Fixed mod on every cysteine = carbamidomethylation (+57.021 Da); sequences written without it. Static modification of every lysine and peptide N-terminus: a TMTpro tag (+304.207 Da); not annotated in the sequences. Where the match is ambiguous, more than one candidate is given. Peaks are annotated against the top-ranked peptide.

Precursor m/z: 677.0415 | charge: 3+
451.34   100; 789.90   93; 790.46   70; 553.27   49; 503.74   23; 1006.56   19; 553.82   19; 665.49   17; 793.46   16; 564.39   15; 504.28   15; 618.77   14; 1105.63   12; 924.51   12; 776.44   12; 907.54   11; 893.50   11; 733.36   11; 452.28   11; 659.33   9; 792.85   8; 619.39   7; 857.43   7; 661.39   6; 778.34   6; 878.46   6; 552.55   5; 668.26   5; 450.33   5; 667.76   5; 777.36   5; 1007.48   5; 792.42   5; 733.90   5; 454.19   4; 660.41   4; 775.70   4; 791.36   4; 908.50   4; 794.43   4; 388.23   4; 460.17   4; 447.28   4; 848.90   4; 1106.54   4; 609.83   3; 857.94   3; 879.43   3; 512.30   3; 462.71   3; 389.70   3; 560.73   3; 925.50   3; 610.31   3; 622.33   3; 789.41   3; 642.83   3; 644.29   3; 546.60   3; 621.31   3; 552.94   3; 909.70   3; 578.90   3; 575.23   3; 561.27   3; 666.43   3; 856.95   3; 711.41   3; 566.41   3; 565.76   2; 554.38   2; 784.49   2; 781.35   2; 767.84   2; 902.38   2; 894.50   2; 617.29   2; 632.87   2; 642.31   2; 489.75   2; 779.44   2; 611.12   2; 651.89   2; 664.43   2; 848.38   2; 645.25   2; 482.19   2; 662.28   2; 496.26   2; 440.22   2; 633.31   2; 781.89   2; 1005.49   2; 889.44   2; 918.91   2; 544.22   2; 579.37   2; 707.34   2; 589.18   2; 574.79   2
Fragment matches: 451.34 [y1]; 564.39 [y2]; 793.46 [y4]; 924.51 [y5]; 512.30 [y6^2]; 622.33 [b3]; 778.34 [b5]; 893.50 [b6]; 1006.56 [b7]; 1105.63 [b8]; 553.27 [b8^2]; 618.77 [b9^2]; 733.36 [b11^2]; 789.90 [b12^2]; 776.44 [y4-NH3]; 907.54 [y5-NH3]; 452.28 [y1 M+1]; 777.36 [y4-NH3 M+1]; 779.44 [b5 M+1]; 794.43 [y4 M+1]; 894.50 [b6 M+1]; 908.50 [y5-NH3 M+1]; 925.50 [y5 M+1]; 1007.48 [b7 M+1]; 1106.54 [b8 M+1]
Top candidate: STEGVDIVMDNLK
Assignment confidence: confident, 99%
Modified residues: only the fixed ones
Formula: C75[13C]14H151N17[15N]4O29S
Monoisotopic mass: 2028.1058 Da
Mass error: -1.6 ppm
Matched intensity: 54%
Precursor neutral mass: 2028.103 Da
Order taken from the database: S1-E3, G4-V5, D10-N11

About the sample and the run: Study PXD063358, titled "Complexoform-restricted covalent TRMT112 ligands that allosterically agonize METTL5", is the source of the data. Species of origin: Homo sapiens. Conditions of this sample: strain: Ramos; material: cells; extract: streptavidin enrichment of probe-labelled proteins (protein-directed ABPP); method: TMT multiplex, MS3, Orbitrap; multiplexed conditions: DMSO or competitors FWG-1A, FWG-1B, FWG-2A, FWG-2B (50 µM, 3 h) followed by alkyne probes FWG-3A, FWG-3B, FWG-4A, FWG-4B (10 µM, 1 h); fraction: 06. The protease used was trypsin. Precursors were fragmented using CID. The fragment scans are low resolution (about ±0.5 m/z).